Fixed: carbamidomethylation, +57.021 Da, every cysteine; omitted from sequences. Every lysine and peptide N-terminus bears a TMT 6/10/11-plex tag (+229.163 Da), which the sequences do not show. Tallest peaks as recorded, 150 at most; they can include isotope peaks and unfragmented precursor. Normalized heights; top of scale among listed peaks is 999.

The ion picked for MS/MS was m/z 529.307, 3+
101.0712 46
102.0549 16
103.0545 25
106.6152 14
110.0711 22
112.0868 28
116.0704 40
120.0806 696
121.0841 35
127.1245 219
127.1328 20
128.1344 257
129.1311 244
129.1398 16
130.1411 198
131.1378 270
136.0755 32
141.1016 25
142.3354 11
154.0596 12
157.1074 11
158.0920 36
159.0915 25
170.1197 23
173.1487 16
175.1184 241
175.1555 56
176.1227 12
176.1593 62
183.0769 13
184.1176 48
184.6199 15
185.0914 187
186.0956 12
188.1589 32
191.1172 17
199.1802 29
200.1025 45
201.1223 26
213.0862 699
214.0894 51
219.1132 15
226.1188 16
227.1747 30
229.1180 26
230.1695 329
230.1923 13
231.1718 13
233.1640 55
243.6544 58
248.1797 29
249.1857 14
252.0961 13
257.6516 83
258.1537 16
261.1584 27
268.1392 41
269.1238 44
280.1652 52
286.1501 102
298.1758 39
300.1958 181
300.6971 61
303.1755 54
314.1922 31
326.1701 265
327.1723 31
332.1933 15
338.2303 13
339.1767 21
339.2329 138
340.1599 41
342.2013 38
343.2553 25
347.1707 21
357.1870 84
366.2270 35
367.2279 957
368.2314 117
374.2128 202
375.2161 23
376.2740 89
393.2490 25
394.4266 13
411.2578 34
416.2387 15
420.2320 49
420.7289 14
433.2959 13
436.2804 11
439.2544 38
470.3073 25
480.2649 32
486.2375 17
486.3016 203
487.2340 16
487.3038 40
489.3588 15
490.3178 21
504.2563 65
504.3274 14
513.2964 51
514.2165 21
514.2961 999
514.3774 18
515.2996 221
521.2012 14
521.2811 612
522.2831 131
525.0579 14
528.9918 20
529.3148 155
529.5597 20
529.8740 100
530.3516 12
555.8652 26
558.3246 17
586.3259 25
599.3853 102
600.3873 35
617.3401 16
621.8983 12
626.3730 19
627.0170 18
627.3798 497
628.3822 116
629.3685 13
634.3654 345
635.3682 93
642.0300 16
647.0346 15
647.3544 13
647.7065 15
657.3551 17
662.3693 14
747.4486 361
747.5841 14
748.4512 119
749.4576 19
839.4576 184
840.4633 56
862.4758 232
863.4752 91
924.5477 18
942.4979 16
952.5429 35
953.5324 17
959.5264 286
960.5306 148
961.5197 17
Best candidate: HFIPDLLFAQR
Est. probability: 0.99
Theoretical neutral mass: 1584.8979 Da | Share of listed intensity explained: 85% | Bond coverage: 10 of 10 | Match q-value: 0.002 | Source protein: Paired amphipathic helix protein Sin3a (SIN3A, E1BX21) | Protein positions: 819-829 | Precursor neutral mass: 1584.899 Da | Termini: one end was not made by the enzyme
Peak identities:
101.0712: immonium Q
110.0711: immonium H
112.0868: immonium R-NH3
120.0806: immonium F
121.0841: immonium F isotope
127.1245: reporter ion
127.1328: reporter ion
128.1344: reporter ion
129.1311: reporter ion
129.1398: reporter ion
130.1411: reporter ion
131.1378: reporter ion
157.1074: y1-H2O
158.0920: y1-NH3
175.1184: y1
176.1227: y1 isotope
184.1176: b1^2
184.6199: b1^2 isotope
185.0914: internal PD-CO
186.0956: internal PD-CO isotope
191.1172: internal FA-CO
199.1802: internal LL-CO
200.1025: internal AQ
201.1223: internal DL-CO
213.0862: internal PD
214.0894: internal PD isotope
219.1132: internal FA
227.1747: internal LL
229.1180: internal DL
230.1695: whole tag
231.1718: whole tag isotope
233.1640: internal FI-CO
257.6516: b2^2
258.1537: b2^2 isotope
261.1584: internal FI
286.1501: y2-NH3
303.1755: y2
314.1922: b3^2
326.1701: internal IPD
327.1723: internal IPD isotope
332.1933: internal LFA
339.2329: a1
342.2013: internal DLL
347.1707: internal FAQ
357.1870: y3-NH3
367.2279: b1
368.2314: b1 isotope
374.2128: y3
375.2161: y3 isotope
420.2320: b5^2
439.2544: internal IPDL
480.2649: y8^2
486.3016: a2
487.3038: a2 isotope
504.2563: y4-NH3
514.2961: b2
515.2996: b2 isotope
521.2811: y4
522.2831: y4 isotope
586.3259: internal PDLLF
599.3853: a3
600.3873: a3 isotope
617.3401: y5-NH3
627.3798: b3
628.3822: b3 isotope
634.3654: y5
635.3682: y5 isotope
657.3551: internal PDLLFA
747.4486: y6
748.4512: y6 isotope
749.4576: y6 2nd isotope
839.4576: b5
840.4633: b5 isotope
862.4758: y7
863.4752: y7 isotope
924.5477: a6
942.4979: y8-NH3
952.5429: b6
959.5264: y8
960.5306: y8 isotope

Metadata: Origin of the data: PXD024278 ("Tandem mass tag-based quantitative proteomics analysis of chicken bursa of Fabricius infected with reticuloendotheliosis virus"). Source species: Gallus gallus. Conditions of this sample: strain: specific-pathogen-free chicken; material: bursa of Fabricius; fraction: 5. Digestion enzyme: trypsin. Acquisition details: instrument Q Exactive Plus, fragmentation HCD.